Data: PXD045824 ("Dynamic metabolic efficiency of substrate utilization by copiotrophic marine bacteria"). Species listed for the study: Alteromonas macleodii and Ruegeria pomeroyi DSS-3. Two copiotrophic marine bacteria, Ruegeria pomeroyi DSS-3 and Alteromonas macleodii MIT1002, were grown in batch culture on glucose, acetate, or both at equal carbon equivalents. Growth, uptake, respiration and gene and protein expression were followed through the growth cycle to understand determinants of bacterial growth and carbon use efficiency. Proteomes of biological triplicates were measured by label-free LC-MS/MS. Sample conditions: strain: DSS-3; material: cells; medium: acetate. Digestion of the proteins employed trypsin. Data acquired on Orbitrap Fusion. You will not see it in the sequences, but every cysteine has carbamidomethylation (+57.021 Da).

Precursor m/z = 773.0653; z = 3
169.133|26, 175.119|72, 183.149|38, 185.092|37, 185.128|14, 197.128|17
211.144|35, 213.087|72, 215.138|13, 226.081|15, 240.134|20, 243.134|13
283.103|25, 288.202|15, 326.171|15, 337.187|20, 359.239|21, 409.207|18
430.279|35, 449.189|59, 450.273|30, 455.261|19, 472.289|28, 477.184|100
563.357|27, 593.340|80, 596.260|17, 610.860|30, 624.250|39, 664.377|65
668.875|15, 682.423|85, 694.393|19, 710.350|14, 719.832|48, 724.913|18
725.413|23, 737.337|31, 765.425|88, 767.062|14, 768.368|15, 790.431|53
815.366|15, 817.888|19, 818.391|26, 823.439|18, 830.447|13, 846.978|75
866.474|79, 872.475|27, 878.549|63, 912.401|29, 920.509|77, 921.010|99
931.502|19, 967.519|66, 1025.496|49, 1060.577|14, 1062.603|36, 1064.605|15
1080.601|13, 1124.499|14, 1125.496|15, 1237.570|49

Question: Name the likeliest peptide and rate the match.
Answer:
1. IPPAALMESDPDLTTTAYAAIR [99%]

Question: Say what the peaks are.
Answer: 175.12 (y1) | 288.20 (y2) | 359.24 (y3) | 430.28 (y4) | 593.34 (y5) | 664.38 (y6) | 765.43 (y7) | 866.47 (y8) | 967.52 (y9) | 1080.60 (y10) | 211.14 (b2) | 450.27 (b5) | 563.36 (b6) | 694.39 (b7) | 823.44 (b8) | 1025.50 (b10) | 1237.57 (b12) | 1062.60 (y10-H2O) | 183.15 (a2) | 767.06 (precursor-H2O+++) | 240.13 (internal-PAA) | 326.17 (internal-PDL) | 337.19 (internal-PPAA)

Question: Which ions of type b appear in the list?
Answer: b2, b5, b6, b7, b8, b10 and b12.

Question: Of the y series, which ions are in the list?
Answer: y1, y2, y3, y4, y5, y6, y7, y8, y9 and y10.